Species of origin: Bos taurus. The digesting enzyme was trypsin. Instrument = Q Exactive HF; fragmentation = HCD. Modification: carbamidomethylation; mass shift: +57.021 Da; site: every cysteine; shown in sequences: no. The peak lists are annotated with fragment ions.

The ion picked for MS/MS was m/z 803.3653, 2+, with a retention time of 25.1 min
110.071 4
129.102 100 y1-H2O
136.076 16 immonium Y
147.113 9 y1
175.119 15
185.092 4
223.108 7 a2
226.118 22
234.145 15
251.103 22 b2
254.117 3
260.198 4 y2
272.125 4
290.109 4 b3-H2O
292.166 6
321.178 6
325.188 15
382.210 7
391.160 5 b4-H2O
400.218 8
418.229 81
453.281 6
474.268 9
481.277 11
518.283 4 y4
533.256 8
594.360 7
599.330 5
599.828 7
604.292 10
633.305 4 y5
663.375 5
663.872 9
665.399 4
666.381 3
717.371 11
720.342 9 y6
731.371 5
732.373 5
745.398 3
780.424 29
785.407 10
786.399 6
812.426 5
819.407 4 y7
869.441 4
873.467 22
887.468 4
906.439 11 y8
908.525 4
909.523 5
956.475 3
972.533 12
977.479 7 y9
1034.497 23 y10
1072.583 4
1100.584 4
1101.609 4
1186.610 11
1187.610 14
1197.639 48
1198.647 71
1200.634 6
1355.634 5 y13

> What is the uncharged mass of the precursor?
It is 1604.716 Da, since (m/z − 1.00728) × 2 gives that value.

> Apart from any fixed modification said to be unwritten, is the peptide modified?
No, nothing to report.

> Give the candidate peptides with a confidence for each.
#1 YSGTYGASVSDEELK	99%
Likely co-fragmented peptide: DYKPQVGVIADPSSK, 2+, precursor 802.42. Ions: 234.145 is y2, 321.178 is y3, 418.229 is y4, 533.256 is y5, 604.292 is y6, 731.371 is b6, 873.467 is y9, 887.468 is b8, 972.533 is y10, 1186.610 is b11